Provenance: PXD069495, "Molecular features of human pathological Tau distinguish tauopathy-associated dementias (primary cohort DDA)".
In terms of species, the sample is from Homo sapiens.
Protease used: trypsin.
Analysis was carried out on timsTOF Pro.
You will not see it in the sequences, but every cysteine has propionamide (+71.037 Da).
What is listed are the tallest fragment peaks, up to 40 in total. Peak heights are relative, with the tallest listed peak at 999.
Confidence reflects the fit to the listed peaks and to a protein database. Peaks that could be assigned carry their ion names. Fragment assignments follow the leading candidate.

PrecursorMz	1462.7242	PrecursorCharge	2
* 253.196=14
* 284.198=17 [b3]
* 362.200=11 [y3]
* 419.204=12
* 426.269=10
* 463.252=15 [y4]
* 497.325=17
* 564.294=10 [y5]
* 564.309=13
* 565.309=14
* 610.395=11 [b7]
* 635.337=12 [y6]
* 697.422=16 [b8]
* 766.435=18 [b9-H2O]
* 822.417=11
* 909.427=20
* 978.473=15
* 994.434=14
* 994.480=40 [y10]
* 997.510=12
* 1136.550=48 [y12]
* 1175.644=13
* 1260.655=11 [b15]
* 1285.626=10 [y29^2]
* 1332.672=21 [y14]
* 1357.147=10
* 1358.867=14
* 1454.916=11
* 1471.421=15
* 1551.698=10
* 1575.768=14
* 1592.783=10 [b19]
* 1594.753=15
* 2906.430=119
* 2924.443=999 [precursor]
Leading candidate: VLAALAASSGSSSASSSSAPVAASSGQATTQSK
Probability: 90%
Chemical formula: C118H202N36O50
Monoisotopic mass: 2923.4371 Da
Error: -1.1 ppm
Explained intensity: 77%
Cleavages seen: 12 of 32
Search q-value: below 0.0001
From protein: E3 ubiquitin-protein ligase UBR4 (UBR4, Q5T4S7)
Position in protein: 3332-3364
Taxon: Homo sapiens
Observed mass: 2923.434 Da